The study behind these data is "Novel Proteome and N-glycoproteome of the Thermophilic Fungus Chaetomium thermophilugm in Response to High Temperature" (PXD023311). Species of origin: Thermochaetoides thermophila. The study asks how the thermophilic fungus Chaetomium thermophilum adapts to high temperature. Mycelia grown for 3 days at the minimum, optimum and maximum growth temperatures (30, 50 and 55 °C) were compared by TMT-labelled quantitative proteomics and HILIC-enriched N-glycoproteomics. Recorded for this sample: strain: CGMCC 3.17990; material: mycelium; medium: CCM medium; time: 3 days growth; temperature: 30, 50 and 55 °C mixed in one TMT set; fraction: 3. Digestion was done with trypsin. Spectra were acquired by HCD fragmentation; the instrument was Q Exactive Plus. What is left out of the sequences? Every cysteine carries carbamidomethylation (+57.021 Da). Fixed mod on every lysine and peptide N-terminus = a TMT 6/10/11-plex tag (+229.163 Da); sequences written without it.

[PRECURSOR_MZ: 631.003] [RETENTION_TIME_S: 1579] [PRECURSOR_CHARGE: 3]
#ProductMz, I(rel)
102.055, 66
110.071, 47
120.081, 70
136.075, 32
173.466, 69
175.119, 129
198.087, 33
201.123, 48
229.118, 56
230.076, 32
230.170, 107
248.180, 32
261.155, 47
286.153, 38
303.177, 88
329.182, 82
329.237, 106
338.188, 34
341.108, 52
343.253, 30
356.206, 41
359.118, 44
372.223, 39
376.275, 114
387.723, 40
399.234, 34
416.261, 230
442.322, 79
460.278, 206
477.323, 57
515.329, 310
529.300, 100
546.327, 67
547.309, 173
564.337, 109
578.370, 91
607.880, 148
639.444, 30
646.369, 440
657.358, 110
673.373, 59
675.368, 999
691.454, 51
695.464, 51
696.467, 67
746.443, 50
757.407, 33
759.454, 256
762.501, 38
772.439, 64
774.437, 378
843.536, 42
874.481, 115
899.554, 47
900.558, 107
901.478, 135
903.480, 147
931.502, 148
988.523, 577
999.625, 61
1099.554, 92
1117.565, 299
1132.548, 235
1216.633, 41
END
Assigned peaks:
175.119: y(1)+ +R
303.177: y(2)+ +Q
416.261: y(3)+ +I
515.329: y(4)+ +V
646.369: y(5)+ +M
759.454: y(6)+ +L
874.481: y(7)+ +D
931.502: y(8)+ +G
988.523: y(9)+ +G
1117.565: y(10)+ +E
1216.633: y(11)+ +V
329.237: b(1)+ +V
460.278: b(2)+ +M
547.309: b(3)+ +S
675.368: b(4)+ +Q
774.437: b(5)+ +V
903.480: b(6)+ +E
1132.548: b(9)+ +GGD
286.153: y(2)-NH3+
399.234: y(3)-NH3+
1099.554: y(10)-H2O+
529.300: b(3)-H2O+
657.358: b(4)-H2O+
757.407: b(5)-NH3+
746.443: a(5)+
201.123: int. VE-CO
229.118: int. VE
230.076: int. GGD
359.118: int. EGGD
102.055: immonium E
230.170: whole tag
Suggested sequence: VMSQVEGGDLMVIQR
How sure: 99%
Modified residues: only the fixed ones
Formula: C77[13C]4H140N21[15N]O25S2
Share of listed intensity explained: 73%
Bond coverage: 14 of 14
Species: Chaetomium thermophilum
Precursor neutral mass: 1889.987 Da
Residues the ladder does not order: none